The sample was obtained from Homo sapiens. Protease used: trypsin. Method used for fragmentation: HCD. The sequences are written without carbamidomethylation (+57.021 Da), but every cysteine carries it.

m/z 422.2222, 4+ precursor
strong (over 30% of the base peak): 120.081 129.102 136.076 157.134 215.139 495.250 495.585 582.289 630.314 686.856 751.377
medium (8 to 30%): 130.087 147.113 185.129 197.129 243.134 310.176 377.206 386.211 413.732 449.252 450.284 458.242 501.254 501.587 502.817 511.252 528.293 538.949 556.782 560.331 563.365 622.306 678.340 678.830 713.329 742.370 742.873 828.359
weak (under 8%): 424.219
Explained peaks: y1 (147.11), y2 (310.18), y3 (424.22), y4 (511.25), y5 (582.29), y6 (713.33), y7 (828.36), y9^2+ (556.78), y10^2+ (630.31), y11^2+ (686.86), y11^3+ (458.24), y12^2+ (751.38), y12^3+ (501.25), y13^3+ (538.95), b2 (185.13), y1-H2O (129.10), y1-NH3 (130.09), y11-NH3^2+ (678.34), y12-H2O^2+ (742.37), a2 (157.13), internal-LE-CO (215.14), internal-LE (243.13), immonium F (120.08), immonium Y (136.08), y12^3+ isotope (501.59), y12-H2O^2+ isotope (742.87)
Candidate peptides:
  ALELFRKDMASNYK [secure, 99%]
Elemental formula: C75H120N20O22S; Error: -0.6 ppm; Matched intensity: 74%; Bonds covered: 12 of 13; From protein: Myoglobin (MB, P02144); Location: 135-148; Species: Homo sapiens; Measured neutral mass: 1684.860 Da; Order taken from the database: R6-K7